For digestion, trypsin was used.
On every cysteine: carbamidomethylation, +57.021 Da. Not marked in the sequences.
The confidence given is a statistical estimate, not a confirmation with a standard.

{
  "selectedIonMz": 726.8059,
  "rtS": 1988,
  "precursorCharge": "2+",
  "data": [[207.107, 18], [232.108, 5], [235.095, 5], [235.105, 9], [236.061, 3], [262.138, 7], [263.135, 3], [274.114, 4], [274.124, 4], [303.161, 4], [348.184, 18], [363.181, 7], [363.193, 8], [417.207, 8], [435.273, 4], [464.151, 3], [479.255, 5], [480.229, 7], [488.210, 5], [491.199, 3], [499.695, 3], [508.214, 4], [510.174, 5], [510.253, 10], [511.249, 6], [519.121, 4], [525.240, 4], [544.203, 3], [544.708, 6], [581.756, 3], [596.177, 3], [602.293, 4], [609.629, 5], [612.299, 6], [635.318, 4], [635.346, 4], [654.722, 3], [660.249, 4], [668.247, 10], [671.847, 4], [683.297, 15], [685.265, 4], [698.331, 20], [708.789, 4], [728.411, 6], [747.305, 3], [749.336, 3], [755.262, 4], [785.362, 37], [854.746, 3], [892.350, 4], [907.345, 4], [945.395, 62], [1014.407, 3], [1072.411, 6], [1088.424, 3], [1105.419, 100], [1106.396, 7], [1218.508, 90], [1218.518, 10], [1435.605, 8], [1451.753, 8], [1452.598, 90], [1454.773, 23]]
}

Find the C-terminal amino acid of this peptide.
Lysine, K.

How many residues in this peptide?
Its length is 12 residues.

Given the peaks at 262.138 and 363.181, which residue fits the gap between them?
The match is threonine (T): gap 101.043, residue mass 101.048.

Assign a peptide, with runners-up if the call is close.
{"SFICCSSTFTDK": "very strong, 99%"}

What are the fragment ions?
m/z 262.138: y2
m/z 363.181: y3
m/z 510.253: y4
m/z 698.331: y6
m/z 785.362: y7
m/z 945.395: y8
m/z 1105.419: y9
m/z 1218.508: y10
m/z 683.297: y11²⁺
m/z 235.105: b2
m/z 348.184: b3
m/z 508.214: b4
m/z 668.247: b5
m/z 544.203: y9-H2O²⁺
m/z 544.708: y9-NH3²⁺
m/z 1072.411: b9-H2O
m/z 1452.598: p